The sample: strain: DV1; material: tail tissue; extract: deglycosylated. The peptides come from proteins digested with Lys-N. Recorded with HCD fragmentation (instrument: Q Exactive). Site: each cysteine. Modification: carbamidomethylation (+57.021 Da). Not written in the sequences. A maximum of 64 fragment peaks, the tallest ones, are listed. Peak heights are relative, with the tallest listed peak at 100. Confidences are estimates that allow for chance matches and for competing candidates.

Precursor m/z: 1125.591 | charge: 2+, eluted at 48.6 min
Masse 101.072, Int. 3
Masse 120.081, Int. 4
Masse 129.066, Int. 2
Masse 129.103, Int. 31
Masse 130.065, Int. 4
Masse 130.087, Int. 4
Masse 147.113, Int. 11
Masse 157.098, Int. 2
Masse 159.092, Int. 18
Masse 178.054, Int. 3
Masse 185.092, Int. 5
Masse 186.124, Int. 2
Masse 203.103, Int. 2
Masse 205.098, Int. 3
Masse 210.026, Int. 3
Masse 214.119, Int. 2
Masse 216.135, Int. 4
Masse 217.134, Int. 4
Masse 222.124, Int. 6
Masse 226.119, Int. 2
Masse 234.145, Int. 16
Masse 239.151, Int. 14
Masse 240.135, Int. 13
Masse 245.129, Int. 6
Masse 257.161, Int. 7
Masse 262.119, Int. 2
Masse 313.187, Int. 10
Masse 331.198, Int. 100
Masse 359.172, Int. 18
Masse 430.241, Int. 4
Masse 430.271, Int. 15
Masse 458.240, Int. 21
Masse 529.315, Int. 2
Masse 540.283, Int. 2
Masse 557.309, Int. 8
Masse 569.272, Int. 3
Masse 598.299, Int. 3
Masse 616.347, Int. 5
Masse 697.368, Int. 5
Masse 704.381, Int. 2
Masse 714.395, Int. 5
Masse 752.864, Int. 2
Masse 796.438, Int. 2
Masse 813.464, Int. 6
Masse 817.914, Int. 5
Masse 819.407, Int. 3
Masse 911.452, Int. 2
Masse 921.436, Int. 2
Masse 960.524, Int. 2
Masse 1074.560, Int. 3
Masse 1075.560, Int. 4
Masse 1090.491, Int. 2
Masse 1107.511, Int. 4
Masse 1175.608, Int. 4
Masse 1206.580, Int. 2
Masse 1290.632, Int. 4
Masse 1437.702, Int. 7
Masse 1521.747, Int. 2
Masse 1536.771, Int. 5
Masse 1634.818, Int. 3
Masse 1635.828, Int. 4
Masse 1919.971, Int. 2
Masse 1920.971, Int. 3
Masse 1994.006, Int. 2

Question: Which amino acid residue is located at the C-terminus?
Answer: Lysine (K).

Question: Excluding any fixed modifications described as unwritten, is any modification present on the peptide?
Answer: No reportable modification.

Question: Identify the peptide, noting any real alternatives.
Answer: {"KQPFNVVFDTGSSNLWVPSK": "fairly confident"}

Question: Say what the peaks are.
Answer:
ion	m/z
y1	147.113
y2	234.145
y3	331.198
y4	430.271
y5	616.347
y10	1074.560
y11	1175.608
y12	1290.632
y13	1437.702
y14	1536.771
y15	1635.828
y18	1994.006
b2	257.161
b6	714.395
b7	813.464
b8	960.524
b9	1075.560
b14	1521.747
b15	1634.818
b15 2+	817.914
b17	1919.971
y1-H2O	129.103
y1-NH3	130.087
y2-H2O	216.135
y3-H2O	313.187
b2-H2O	239.151
b2-NH3	240.135
b5-NH3	598.299
b6-NH3	697.368
b7-NH3	796.438
b14-NH3 2+	752.864
PS-CO internal	157.098
PS internal	185.092
NV-CO internal	186.124
NV internal	214.119
PF-CO internal	217.134
QP internal	226.119
PF internal	245.129
FN internal	262.119
PFN internal	359.172
PFNV internal	458.240
PFNVV internal	557.309
PFNVVF internal	704.381
imm Q	101.072
imm F	120.081
imm W	159.092
b17 13C	1920.971

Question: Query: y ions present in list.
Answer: y1, y2, y3, y4, y5, y10, y11, y12, y13, y14, y15 and y18.